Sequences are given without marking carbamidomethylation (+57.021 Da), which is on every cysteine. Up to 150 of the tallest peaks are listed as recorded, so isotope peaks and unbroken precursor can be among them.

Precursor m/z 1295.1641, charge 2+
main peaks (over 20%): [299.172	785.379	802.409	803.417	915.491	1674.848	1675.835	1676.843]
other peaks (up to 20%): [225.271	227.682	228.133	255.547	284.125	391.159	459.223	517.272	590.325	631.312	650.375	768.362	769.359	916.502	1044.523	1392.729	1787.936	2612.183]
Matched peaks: [(228.133, "b2"), (284.125, "PAD internal"), (299.172, "b3"), (391.159, "FNE internal"), (517.272, "y5"), (631.312, "PADYAI internal"), (785.379, "b7-NH3"), (802.409, "b7"), (803.417, "b7 isotope"), (915.491, "b8"), (916.502, "b8 isotope"), (1044.523, "y10"), (1674.848, "b15"), (1787.936, "b16")]
First choice: LNAIFNEIPADYAIELPSTNAANK
Match probability: 0.90
Mods: none
Formula: C116H181N29O38
Precursor mass error: +0.5 ppm
Share of listed intensity explained: 71%
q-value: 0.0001
Order taken from the database: L1-N2, I4-E7, P9-I14, P17-T19, N20-K24

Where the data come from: Recorded for this sample: organism: Helicobacter pylori. The enzyme used for digestion was trypsin.